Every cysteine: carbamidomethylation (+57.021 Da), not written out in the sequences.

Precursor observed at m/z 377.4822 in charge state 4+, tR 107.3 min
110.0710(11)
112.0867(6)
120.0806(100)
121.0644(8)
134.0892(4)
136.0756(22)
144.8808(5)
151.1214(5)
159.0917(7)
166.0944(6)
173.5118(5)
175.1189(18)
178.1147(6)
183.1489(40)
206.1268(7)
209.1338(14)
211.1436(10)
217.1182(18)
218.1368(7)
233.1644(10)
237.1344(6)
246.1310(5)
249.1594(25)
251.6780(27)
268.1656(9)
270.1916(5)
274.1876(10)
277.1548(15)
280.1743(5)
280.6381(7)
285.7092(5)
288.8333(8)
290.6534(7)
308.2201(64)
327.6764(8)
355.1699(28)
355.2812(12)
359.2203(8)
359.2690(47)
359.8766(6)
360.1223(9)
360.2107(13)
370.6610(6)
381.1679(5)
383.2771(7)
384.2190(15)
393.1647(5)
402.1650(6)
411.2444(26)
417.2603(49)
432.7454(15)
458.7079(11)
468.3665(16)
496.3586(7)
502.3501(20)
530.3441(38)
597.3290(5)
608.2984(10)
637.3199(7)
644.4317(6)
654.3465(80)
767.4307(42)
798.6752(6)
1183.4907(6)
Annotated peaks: 175.1189 y1 +R; 274.1876 y2 +V; 411.2444 y3 +H; 206.1268 y3^2; 597.3290 y4 +W; 654.3465 y5 +G; 327.6764 y5^2; 767.4307 y6 +L; 384.2190 y6^2; 432.7454 y7^2 +P; 288.8333 y7^3; 417.2603 b3 +FIR; 209.1338 b3^2; 530.3441 b4 +L; 290.6534 y4-NH3^2; 637.3199 y5-NH3; 233.1644 a2; 502.3501 a4; 183.1489 int(IP-CO); 211.1436 int(IP); 237.1344 int(HV); 268.1656 int(PLG); 270.1916 int(IR); 381.1679 int(GWH); 383.2771 int(IRL); 496.3586 int(IRLI); 110.0710 immonium H; 112.0867 immonium R-NH3; 120.0806 immonium F; 159.0917 immonium W
Suggested sequence: FIRLIPLGWHVR (99%)
Theoretical neutral mass: 1505.8983 Da; Precursor error: +0.9 ppm; Backbone bonds with an ion: 9 of 11; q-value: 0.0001; Source protein: Retinoschisin (RS1, F1MPS1); Location: 198-209; Neutral mass: 1505.900 Da; Residues whose order the peaks leave open: F1-R3

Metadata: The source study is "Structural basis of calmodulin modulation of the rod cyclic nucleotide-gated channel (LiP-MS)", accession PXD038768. The sample material stems from Bos taurus. Sample conditions: material: rod outer segment membranes. The protease used was trypsin. Acquisition details: instrument Orbitrap Exploris 480, fragmentation HCD.